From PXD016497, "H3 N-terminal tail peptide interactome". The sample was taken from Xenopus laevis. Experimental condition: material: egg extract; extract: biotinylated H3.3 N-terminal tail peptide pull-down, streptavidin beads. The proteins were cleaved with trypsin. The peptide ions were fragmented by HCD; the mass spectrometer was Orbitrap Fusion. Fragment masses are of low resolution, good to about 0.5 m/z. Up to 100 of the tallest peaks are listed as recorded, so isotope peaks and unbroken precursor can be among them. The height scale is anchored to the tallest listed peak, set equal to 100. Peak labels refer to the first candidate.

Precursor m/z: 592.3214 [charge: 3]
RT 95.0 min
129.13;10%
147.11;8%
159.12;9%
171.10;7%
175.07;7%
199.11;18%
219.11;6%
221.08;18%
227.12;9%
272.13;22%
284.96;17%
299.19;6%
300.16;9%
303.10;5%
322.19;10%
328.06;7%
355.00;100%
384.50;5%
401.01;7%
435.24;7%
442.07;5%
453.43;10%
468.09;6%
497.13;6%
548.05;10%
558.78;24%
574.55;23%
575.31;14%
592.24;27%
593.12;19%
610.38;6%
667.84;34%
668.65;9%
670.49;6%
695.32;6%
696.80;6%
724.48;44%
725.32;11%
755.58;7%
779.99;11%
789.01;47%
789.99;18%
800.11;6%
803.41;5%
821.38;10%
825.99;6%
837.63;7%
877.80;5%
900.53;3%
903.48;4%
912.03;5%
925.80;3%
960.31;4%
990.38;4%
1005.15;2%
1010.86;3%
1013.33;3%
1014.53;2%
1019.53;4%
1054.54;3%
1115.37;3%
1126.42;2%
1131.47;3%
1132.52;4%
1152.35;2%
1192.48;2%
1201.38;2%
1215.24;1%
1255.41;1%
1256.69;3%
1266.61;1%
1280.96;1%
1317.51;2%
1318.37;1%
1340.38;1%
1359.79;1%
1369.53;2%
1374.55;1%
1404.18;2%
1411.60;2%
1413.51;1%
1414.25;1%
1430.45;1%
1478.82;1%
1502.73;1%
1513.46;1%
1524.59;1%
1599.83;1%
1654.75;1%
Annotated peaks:
789.01	y12²⁺
724.48	y11²⁺
667.84	y10²⁺
558.78	y13³⁺
574.55	y9²⁺
199.11	b2
221.08	b4²⁺
779.99	y12-H2O²⁺
322.19	y2
300.16	a3
159.12	immonium W
171.10	a2
435.24	b7²⁺
328.06	b3
175.07	y1
837.63	y13²⁺
303.10	y7³⁺
Peptide call: TPELWLESVRLEFR, 99%
Precursor mass error: +0.6 ppm
Intensity explained: 38%
Neutral mass: 1773.942 Da